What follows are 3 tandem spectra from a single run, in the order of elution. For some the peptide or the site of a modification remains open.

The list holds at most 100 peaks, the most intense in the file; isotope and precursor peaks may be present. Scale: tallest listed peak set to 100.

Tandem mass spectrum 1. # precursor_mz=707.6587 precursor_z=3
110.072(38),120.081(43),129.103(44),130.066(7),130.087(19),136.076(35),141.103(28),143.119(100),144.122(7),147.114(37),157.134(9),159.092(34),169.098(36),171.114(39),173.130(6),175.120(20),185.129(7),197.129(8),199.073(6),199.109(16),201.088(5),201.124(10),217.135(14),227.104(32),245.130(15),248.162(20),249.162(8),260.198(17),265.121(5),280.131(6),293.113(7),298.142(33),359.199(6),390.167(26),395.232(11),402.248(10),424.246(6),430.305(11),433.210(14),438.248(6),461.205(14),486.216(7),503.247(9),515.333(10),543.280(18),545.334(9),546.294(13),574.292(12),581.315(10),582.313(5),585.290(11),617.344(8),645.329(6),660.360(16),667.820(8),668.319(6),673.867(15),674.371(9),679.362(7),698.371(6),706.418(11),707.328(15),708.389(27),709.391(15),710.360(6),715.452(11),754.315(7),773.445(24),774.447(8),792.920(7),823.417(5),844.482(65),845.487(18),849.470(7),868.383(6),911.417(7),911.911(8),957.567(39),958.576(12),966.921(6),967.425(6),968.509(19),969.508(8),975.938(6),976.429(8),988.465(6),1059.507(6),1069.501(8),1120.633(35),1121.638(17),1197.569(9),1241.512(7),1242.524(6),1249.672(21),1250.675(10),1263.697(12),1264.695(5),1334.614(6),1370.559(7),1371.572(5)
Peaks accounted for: [(143.119, "a2+"), (129.103, "y1-H2O+"), (120.081, "Imm-F"), (171.114, "b2+"), (110.072, "Imm-H"), (147.114, "y1+"), (159.092, "Imm-W"), (248.162, "y2+"), (130.087, "y1-NH3+"), (395.232, "y3+"), (581.315, "y4+"), (1197.569, "y9+"), (911.911, "y15++ iso1"), (667.820, "y10++"), (1069.501, "y8+"), (144.122, "a2+ iso1"), (911.417, "y15++"), (668.319, "y10++ iso1"), (966.921, "y16-H2O++"), (975.938, "y16++"), (710.360, "y5+"), (967.425, "y16-H2O++ iso1"), (1334.614, "y10+"), (582.313, "y4+ iso1")]
First choice: AVESAEEAHQDMLEWFTK (prob. 75%); or something else (prob. 25%)
Neutral mass: 2119.954 Da

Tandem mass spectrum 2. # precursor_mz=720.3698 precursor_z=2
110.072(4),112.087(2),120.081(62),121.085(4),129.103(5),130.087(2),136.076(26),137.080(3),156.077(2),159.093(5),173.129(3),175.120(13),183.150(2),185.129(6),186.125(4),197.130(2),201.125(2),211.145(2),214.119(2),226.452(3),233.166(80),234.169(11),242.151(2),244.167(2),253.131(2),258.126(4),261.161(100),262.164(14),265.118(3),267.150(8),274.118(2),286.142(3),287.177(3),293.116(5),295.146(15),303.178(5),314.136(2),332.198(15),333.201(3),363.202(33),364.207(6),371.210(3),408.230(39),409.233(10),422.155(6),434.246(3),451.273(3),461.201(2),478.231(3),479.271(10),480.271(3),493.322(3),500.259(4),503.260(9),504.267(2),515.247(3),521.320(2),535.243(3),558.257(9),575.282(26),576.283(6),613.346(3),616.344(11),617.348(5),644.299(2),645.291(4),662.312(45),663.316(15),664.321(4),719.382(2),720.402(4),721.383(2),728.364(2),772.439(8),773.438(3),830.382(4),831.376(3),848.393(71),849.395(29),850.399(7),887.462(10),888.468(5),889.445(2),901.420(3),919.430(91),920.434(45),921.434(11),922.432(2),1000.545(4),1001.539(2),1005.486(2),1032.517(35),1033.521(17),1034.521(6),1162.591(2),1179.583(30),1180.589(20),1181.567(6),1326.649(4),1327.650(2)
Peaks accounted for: none made
First choice: none found
Neutral mass: 1438.725 Da

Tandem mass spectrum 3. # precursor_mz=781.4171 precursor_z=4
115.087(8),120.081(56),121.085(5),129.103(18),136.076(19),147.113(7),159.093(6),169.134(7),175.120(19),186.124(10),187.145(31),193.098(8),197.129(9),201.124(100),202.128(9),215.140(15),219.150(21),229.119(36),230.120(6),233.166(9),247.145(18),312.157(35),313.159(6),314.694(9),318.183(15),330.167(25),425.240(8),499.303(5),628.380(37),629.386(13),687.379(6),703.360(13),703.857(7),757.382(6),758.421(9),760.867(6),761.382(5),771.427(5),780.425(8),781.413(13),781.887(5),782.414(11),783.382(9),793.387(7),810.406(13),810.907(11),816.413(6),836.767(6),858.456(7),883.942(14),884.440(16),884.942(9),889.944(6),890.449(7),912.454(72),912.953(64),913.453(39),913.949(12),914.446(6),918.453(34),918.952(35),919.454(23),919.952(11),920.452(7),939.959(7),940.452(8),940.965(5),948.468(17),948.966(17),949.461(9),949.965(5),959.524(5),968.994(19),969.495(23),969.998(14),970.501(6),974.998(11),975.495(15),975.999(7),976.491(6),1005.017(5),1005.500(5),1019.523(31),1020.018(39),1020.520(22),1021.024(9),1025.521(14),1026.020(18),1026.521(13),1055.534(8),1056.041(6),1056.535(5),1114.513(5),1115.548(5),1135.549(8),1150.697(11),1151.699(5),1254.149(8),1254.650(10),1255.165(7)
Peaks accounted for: [(120.081, "Imm-F"), (628.380, "y6+"), (219.150, "a2+"), (175.120, "y1+"), (247.145, "b2+"), (318.183, "b3+"), (629.386, "y6+ iso1"), (1254.650, "y23++ iso1"), (314.694, "y6++"), (1254.149, "y23++"), (959.524, "y27+++"), (1005.017, "b19-NH3++"), (121.085, "Imm-F iso1")]
First choice: VFALGKPVTFTAQSIAQEVENLIPSGLVR plus a calcium ion in place of two protons (+37.947 Da), site not determined (prob. 40%); or something else (prob. 60%)
Neutral mass: 3121.639 Da

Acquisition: Protein digestion was performed with trypsin. Fragmentation method: HCD.